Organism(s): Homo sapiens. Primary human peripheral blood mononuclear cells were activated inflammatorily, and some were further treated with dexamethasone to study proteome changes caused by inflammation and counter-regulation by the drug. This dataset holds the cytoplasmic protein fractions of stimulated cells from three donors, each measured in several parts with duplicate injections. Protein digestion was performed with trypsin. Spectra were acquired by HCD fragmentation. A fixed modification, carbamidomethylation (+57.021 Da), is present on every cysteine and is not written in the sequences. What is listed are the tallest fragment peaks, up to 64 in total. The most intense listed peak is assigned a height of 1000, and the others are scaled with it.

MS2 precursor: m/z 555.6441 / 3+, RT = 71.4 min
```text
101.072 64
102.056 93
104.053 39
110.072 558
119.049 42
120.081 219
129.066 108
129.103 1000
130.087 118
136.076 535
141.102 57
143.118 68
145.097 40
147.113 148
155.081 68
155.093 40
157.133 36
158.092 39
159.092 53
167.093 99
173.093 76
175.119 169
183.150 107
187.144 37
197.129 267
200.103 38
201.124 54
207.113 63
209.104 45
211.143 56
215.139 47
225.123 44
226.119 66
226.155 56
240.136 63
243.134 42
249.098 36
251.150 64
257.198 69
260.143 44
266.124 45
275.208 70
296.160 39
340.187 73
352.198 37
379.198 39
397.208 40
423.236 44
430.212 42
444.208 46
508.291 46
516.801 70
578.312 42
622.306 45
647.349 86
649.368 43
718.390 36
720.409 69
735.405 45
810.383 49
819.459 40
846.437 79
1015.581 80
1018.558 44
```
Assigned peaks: 147.113 y1+, 275.208 y2+, 649.368 y5+, 720.409 y6+, 1018.558 y9+, 578.312 y10++, 225.123 b2+, 296.160 b3+, 397.208 b4+, 647.349 b6+, 718.390 b7+, 846.437 b8+, 129.103 y1-H2O+, 130.087 y1-NH3+, 257.198 y2-H2O+, 352.198 y6-NH3++, 207.113 b2-H2O+, 379.198 b4-H2O+, 197.129 a2+, 423.236 internal ATLH, 101.072 imm Q, 104.053 imm M, 110.072 imm H
Leading candidate: [Gln->pyro-Glu]-QIATLHAQVADMKKK
Estimated confidence: 0.99
Mods: cyclisation to pyroglutamate on the N-terminus | Calculated mass: 1663.9080 Da | Precursor error: +1.5 ppm | Bonds covered: 11 of 14 | Measured neutral mass: 1663.910 Da